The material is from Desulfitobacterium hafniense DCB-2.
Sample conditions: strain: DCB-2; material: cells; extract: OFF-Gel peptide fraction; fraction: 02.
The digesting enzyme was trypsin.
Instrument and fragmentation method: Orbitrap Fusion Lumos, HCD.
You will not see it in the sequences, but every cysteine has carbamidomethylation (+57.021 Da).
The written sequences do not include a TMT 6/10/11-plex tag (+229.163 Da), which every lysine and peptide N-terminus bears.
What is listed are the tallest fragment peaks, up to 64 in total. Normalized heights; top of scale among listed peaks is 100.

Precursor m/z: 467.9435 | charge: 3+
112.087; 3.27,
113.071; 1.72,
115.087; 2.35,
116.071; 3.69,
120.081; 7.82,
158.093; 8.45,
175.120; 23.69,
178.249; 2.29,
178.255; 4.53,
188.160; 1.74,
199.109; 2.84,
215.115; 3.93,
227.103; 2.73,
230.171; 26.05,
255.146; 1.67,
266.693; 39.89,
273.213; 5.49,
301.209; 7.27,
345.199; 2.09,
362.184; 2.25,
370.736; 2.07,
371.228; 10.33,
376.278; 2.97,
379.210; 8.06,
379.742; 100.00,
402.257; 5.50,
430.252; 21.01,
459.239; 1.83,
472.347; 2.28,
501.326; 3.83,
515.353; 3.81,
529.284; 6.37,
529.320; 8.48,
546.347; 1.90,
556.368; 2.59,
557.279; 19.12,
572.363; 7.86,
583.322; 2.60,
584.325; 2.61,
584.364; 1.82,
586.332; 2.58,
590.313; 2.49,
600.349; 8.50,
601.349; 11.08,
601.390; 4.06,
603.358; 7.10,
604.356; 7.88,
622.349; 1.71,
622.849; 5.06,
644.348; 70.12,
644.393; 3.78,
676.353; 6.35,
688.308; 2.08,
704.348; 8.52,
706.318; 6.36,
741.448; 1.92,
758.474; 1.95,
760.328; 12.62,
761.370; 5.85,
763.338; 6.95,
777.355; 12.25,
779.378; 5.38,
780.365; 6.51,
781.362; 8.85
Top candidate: AEVDPEKR [confident]
Formula: C55[13C]8H106N14[15N]2O19
Monoisotopic mass: 1400.8029 Da
Bonds covered: 6 of 7
Protein: Extracellular solute-binding protein family 5 (Dhaf_3016, B8FZX8)
Protein positions: 485-492
Organism: Desulfitobacterium hafniense
Residues the ladder does not order: P5-E6
Labelled peaks: 175.120: y1, 266.693: y2²⁺, 758.474: y4, 379.742: y4²⁺, 301.209: b1, 430.252: b2, 529.320: b3, 644.348: b4, 158.093: y1-NH3, 515.353: y2-NH3, 644.393: y3-NH3, 741.448: y4-NH3, 370.736: y4-H2O²⁺, 371.228: y4-NH3²⁺, 273.213: a1, 402.257: a2, 501.326: a3, 199.109: PE-CO internal, 227.103: PE internal, 584.364: PEK internal, 112.087: Imm-R-NH3, 230.171: intact tag